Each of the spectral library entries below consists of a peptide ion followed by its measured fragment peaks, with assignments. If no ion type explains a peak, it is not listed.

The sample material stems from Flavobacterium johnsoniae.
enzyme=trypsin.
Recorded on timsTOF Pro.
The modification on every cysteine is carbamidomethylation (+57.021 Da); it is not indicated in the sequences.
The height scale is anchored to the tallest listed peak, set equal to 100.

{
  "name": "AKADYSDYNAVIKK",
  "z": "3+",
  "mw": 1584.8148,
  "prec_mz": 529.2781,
  "msms": {"487.3627": [28, "y4"], "558.3984": [26, "y5"], "591.8159": [13, "y10-H2O²⁺"], "600.8217": [10, "y10²⁺"], "636.2931": [22, "b6"], "672.4401": [68, "y6"], "693.8422": [42, "y12²⁺"], "749.3882": [10, "y13-NH3²⁺"], "751.3268": [74, "b7"], "1028.4224": [24, "b9"], "1585.8173": [100, "parent"]}
}
Match confidence: 99%

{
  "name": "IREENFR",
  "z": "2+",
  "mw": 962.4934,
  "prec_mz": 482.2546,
  "msms": {"395.1975": [1, "b6²⁺"], "436.2274": [2, "y3"], "500.2804": [2, "a4"], "528.2758": [3, "b4"], "642.3154": [7, "b5"], "694.3144": [8, "y5"], "761.3958": [4, "a6"], "789.3793": [3, "b6"], "833.3861": [5, "y6-NH3"], "963.4996": [100, "parent"]}
}
Match confidence: 99%